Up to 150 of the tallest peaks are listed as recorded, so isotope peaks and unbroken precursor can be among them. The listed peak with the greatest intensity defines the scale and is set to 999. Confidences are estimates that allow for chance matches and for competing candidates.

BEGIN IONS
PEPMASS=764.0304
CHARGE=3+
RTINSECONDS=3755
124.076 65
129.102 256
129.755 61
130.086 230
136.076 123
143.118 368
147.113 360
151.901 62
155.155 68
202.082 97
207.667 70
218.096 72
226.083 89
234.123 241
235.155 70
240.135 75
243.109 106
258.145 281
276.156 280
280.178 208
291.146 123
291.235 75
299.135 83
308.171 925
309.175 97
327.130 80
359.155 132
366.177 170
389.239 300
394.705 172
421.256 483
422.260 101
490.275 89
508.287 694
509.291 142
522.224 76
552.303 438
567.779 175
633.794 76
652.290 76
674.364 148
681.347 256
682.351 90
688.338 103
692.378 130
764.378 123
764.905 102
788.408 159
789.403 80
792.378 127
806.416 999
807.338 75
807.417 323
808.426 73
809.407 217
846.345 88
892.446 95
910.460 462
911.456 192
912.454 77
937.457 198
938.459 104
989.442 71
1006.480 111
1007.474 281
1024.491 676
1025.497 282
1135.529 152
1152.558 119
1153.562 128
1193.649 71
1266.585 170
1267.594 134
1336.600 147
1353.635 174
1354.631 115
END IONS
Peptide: [Carbamidomethyl]-LHISPSNMSNQNTQEYLEK
ID confidence: likely, 70%
Could also be: n/a
Observed mass: 2289.069 Da
Labelled peaks: y1-H2O 129.102 | y1-NH3 130.086 | Y immonium 136.076 | a1 143.118 | y1 147.113 | internal-SN 202.082 | internal-NQ 243.109 | y2-H2O 258.145 | y2 276.156 | a2 280.178 | internal-PSN 299.135 | b2 308.171 | b2 M+1 309.175 | internal-TQE 359.155 | y3 389.239 | b7-H2O++ 394.705 | b3 421.256 | b3 M+1 422.260 | b4-H2O 490.275 | b4 508.287 | b4 M+1 509.291 | internal-TQEY 522.224 | y4 552.303 | y9-H2O++ 567.779 | b11++ 633.794 | b6-H2O 674.364 | y5 681.347 | y5 M+1 682.351 | b6 692.378 | b7-H2O 788.408 | y6-NH3 792.378 | b7 806.416 | b7 M+1 807.417 | b7 M+2 808.426 | y6 809.407 | y7-H2O 892.446 | y7 910.460 | y7 M+1 911.456 | y7 M+2 912.454 | b8 937.457 | b8 M+1 938.459 | b9-H2O 1006.480 | b9-NH3 1007.474 | b9 1024.491 | b9 M+1 1025.497 | y9-NH3 1135.529 | y9 1152.558 | y9 M+1 1153.562 | b11 1266.585 | b11 M+1 1267.594 | y11-NH3 1336.600 | y11 1353.635 | y11 M+1 1354.631

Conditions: The specimen is from Trichoplusia ni. The sample: strain: High Five cells; material: purified recombinant human UBR4/KCMF1/CALM1 complex with copurified insect proteins; extract: HisTrap affinity and size-exclusion purification. The proteins were cleaved with trypsin. MS2 spectra: HCD, acquired on Orbitrap Exploris 480.